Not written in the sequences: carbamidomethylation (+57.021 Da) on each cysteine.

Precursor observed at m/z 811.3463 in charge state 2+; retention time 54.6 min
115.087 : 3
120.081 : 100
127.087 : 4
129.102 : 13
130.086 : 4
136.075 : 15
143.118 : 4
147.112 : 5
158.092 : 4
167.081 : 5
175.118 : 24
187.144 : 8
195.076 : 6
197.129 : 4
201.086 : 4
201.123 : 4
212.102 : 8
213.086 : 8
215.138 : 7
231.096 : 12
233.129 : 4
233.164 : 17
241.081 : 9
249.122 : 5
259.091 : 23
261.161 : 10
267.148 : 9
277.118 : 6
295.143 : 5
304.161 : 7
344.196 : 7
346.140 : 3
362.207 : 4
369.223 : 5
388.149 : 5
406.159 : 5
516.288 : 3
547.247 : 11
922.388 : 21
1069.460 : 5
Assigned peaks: 175.12 y1+ +R; 304.16 y2+ +E; 547.25 y4+ +NE; 922.39 y7+ +PYD; 1069.46 y8+ +F; 259.09 b2+ +EE; 406.16 b3+ +F; 158.09 y1-NH3+; 241.08 b2-H2O+; 388.15 b3-H2O+; 231.10 a2+; 249.12 EF-CO internal; 267.15 FF-CO internal; 277.12 EF internal; 295.14 FF internal; 120.08 imm(F); 136.08 imm(Y)
Plausible peptides:
  EEFFFPYDNEER (prob. 0.99)
PTMs: none | Precursor mass error: +3.0 ppm | Share of listed intensity explained: 66% | Bond coverage: 7 of 11 | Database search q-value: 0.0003 | Neutral mass: 1620.678 Da | Order taken from the database: P6-D8, N9-E10

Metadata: Digestion protease: trypsin. MS2 fragmentation method: HCD.